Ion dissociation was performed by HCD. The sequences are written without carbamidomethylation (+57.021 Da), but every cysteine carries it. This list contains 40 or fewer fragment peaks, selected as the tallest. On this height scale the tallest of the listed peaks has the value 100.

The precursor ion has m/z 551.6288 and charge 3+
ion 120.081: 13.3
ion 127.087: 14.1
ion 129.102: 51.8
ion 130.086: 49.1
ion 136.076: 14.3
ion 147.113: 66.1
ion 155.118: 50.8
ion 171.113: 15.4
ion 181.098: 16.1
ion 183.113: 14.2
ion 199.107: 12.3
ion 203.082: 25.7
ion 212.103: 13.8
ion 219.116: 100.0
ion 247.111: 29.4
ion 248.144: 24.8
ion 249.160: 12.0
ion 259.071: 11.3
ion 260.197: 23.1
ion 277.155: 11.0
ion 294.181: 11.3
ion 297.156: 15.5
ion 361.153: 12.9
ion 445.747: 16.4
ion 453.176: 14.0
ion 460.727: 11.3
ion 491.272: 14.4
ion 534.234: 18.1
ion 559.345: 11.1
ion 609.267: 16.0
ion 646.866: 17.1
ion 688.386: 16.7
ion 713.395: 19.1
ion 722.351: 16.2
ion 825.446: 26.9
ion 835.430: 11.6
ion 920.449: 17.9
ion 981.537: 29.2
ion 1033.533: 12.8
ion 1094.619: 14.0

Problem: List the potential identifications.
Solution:
  M[Oxidation]VNPTLGVHEADLLK, 0.99

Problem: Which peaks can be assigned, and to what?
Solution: 219.116 [a2]; 147.113 [y1]; 129.102 [y1-H2O]; 130.086 [y1-NH3]; 247.111 [b2]; 981.537 [y9]; 825.446 [y7]; 260.197 [y2]; 646.866 [y12^2]; 688.386 [y6]; 181.098 [PT-H2O internal]; 297.156 [b3-CH4SO]; 171.113 [LG internal]; 491.272 [y9^2]; 183.113 [b2-CH4SO]; 453.176 [HEAD internal]; 1094.619 [y10]; 212.103 [NP internal]; 361.153 [b3]; 199.107 [PT internal]; 559.345 [y5]

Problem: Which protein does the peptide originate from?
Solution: NAD(P) transhydrogenase, mitochondrial (NNT, Q13423), residues 132 to 146.